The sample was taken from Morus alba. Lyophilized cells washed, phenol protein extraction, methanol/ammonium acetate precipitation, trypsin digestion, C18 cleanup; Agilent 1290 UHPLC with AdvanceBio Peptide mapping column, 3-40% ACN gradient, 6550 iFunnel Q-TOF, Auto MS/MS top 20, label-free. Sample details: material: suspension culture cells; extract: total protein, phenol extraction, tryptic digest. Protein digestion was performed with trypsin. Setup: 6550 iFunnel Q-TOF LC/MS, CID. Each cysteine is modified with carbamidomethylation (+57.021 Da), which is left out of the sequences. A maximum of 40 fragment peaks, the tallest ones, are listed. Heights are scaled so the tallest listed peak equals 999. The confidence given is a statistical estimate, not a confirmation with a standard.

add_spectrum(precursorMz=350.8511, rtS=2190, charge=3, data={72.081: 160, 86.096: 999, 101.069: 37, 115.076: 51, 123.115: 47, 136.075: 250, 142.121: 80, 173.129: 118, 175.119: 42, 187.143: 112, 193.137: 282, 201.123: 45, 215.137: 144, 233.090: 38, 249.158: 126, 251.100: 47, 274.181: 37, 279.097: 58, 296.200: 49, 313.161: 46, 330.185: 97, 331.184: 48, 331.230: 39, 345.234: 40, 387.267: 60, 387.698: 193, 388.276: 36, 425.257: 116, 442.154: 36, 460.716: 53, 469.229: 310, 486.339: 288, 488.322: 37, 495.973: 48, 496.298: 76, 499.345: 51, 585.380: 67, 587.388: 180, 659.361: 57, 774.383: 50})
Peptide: LYDYAHIR, probability 0.99
Modified residues: none
Monoisotopic mass: 1049.5294 Da
Precursor error: +1.9 ppm
Explained intensity: 53%
Bond coverage: 6 of 7
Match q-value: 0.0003
From protein: Serine hydroxymethyltransferase (L484_025550, W9RZN3)
Order taken from the database: H6-I7
Assigned peaks: 175.119 [y1] | 425.257 [y3] | 496.298 [y4] | 659.361 [y5] | 330.185 [y5++] | 774.383 [y6] | 387.698 [y6++] | 469.229 [y7++] | 460.716 [y7-NH3++] | 249.158 [a2] | 251.100 [internal YD-CO] | 279.097 [internal YD] | 86.096 [imm. L/I] | 136.075 [imm. Y]